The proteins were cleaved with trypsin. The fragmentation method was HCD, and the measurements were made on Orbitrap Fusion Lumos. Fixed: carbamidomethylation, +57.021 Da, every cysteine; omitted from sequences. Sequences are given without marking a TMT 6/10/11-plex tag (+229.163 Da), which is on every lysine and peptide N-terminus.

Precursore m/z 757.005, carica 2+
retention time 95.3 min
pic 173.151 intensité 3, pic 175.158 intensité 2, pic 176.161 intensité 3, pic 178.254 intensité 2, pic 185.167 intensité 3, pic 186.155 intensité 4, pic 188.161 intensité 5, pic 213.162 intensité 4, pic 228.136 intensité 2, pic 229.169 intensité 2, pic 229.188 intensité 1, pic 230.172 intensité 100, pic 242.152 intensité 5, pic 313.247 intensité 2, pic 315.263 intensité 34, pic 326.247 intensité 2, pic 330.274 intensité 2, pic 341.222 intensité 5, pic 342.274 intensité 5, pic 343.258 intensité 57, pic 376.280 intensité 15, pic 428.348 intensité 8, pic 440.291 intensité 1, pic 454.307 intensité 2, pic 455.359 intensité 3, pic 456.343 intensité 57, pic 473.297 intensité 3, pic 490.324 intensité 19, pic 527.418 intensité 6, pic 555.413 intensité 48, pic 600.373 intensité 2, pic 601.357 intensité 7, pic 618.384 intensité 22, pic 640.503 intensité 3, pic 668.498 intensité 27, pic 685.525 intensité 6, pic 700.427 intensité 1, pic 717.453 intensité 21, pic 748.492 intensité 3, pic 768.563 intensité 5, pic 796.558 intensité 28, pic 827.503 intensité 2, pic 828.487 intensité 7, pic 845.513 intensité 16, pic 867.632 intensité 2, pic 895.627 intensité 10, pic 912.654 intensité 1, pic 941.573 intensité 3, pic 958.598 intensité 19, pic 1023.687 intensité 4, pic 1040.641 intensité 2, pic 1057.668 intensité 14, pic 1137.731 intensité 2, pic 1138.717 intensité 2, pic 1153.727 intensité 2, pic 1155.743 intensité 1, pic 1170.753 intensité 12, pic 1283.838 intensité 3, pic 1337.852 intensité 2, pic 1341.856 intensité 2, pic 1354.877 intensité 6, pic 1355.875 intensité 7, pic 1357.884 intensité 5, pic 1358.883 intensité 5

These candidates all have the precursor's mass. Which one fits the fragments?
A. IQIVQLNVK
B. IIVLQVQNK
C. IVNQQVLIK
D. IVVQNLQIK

It is B, IIVLQVQNK. The b and y ions that match come to 4 for A, 16 for B, 4 for C and 4 for D.

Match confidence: 99%
Ion assignments: 185.17 int IV-CO, 213.16 int IV, 228.14 int QV, 230.17 tag ion, 242.15 int LQ, 315.26 a1, 326.25 int IVL, 341.22 int VLQ, 343.26 b1, 376.28 y1, 428.35 a2, 440.29 int VLQV, 454.31 int IVLQ, 456.34 b2, 473.30 y2-NH3, 490.32 y2, 527.42 a3, 555.41 b3, 600.37 y3-H2O, 601.36 y3-NH3, 618.38 y3, 640.50 a4, 668.50 b4, 700.43 y4-NH3, 717.45 y4, 748.49 precursor-NH3 2+, 768.56 a5, 796.56 b5, 828.49 y5-NH3, 845.51 y5, 867.63 a6, 895.63 b6, 941.57 y6-NH3, 958.60 y6, 1023.69 b7, 1040.64 y7-NH3, 1057.67 y7, 1137.73 b8, 1153.73 y8-NH3, 1170.75 y8